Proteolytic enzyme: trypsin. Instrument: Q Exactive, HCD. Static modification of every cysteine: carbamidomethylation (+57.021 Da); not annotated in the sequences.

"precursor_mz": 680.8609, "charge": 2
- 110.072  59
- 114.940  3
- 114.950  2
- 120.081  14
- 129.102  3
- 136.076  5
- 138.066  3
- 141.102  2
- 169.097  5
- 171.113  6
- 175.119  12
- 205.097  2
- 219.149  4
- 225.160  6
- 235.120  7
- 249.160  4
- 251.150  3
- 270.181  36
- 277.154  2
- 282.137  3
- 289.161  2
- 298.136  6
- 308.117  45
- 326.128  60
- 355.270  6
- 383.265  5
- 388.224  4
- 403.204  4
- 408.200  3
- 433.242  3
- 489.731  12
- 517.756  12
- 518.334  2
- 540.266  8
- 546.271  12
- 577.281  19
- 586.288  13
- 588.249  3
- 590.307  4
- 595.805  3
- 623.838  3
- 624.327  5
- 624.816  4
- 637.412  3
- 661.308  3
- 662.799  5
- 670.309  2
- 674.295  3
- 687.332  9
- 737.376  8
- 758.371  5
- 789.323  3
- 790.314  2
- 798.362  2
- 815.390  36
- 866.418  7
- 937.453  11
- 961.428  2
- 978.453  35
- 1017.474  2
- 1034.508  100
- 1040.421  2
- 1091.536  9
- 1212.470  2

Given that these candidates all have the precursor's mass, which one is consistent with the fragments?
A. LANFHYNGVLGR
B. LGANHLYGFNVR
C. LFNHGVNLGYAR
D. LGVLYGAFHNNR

D

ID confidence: confident, 99%
Assignments:
175.119  y(1)
289.161  y(2)
403.204  y(3)
540.266  y(4)
687.332  y(5)
758.371  y(6)
815.390  y(7)
408.200  y(7)++
978.453  y(8)
489.731  y(8)++
1091.536  y(9)
546.271  y(9)++
595.805  y(10)++
171.113  b(2)
270.181  b(3)
383.265  b(4)
670.309  y(5)-NH3
798.362  y(7)-NH3
961.428  y(8)-NH3
355.270  a(4)
249.160  internal LY-CO
277.154  internal LY
433.242  internal GVLY
110.072  imm(H)
120.081  imm(F)
136.076  imm(Y)